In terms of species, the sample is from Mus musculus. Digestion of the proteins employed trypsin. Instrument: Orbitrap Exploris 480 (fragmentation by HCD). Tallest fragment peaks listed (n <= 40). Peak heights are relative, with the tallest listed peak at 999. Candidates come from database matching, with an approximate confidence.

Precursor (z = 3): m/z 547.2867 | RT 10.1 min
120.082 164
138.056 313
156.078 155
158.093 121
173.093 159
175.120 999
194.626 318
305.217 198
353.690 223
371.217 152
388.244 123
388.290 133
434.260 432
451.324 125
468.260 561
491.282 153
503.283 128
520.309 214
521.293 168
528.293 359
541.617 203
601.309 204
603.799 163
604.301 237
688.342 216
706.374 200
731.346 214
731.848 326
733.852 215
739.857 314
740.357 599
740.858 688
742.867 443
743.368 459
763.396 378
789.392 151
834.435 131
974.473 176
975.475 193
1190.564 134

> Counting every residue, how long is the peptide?
Residue count: 13.

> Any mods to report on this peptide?
Yes. What should be reported: a TMTpro tag on the N-terminus.

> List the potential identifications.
{"[+304.2071]-ESQGGATSTEGRR": 0.99}

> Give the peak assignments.
y1-NH3 (158.093); y1 (175.120); y3(2+) (194.626); cleaved tag (305.217); y3-NH3 (371.217); y3 (388.244); b1 (434.260); b2-H2O (503.283); b2 (521.293); y5-NH3 (601.309); y12(2+) (603.799); y12(2+) iso1 (604.301); y6-NH3 (688.342); b4 (706.374); b5 (763.396); y7-NH3 (789.392); b6 (834.435); y10-NH3 (974.473); y10-NH3 iso1 (975.475)

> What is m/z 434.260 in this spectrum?
m/z 434.260: b1, the first residue (E), charge 1+.